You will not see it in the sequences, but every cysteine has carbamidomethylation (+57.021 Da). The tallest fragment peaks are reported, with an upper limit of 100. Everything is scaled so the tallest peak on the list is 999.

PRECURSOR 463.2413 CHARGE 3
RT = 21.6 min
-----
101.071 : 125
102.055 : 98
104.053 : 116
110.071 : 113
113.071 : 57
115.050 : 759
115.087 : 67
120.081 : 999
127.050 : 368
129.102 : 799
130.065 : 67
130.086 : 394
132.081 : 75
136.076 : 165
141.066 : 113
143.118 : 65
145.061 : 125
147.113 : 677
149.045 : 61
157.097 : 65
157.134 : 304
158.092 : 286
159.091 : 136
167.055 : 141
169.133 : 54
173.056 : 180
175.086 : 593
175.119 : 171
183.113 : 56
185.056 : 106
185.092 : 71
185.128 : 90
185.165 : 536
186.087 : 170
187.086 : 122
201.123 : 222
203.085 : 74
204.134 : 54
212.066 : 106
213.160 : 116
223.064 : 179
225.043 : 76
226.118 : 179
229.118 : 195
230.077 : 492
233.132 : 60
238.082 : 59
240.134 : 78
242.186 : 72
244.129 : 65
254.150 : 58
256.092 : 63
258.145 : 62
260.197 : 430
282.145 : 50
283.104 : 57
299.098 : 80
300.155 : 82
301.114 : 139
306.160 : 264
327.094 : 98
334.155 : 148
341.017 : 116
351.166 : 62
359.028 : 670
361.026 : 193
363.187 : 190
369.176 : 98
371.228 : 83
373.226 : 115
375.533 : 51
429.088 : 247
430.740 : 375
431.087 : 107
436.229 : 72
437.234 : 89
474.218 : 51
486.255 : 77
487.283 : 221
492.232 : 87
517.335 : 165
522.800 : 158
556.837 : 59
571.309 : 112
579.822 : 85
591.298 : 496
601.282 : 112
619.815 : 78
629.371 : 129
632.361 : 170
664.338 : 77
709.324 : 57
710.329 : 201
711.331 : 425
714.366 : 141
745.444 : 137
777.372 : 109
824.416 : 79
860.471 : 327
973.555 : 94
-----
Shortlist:
1. GGDNALDLDKEIK - very high
Modifications: none | Molecular formula: C58H98N16O23 | Theoretical neutral mass: 1386.6991 Da | Precursor error: +2.2 ppm | Matched intensity: 35% | Bond coverage: 10 of 12 | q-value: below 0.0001 | Protein's organism: Aliivibrio salmonicida
Ion assignments:
129.102	y1-H2O
115.050	b2
147.113	y1
230.077	b3
260.197	y2
130.086	y1-NH3
430.740	y7++
860.471	y7
487.283	y8++
632.361	y5
517.335	y4
522.800	y9++
301.114	int(DNA)
745.444	y6
373.226	y6++
571.309	y10-NH3++
212.066	b3-H2O
327.094	b4-NH3
102.055	E immonium
973.555	y8
579.822	y10++
371.228	y3-H2O
300.155	int(ALD)
486.255	int(LDKE)
242.186	y2-H2O

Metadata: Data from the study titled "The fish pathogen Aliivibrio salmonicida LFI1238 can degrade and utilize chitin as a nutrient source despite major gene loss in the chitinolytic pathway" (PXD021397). The specimen is from Aliivibrio salmonicida LFI1238. Sample conditions: strain: LFI1238; medium: minimal medium with 1% beta-chitin as sole carbon source; time: mid-exponential phase. Cleavage enzyme: trypsin. Fragmentation: HCD; instrument: Q Exactive.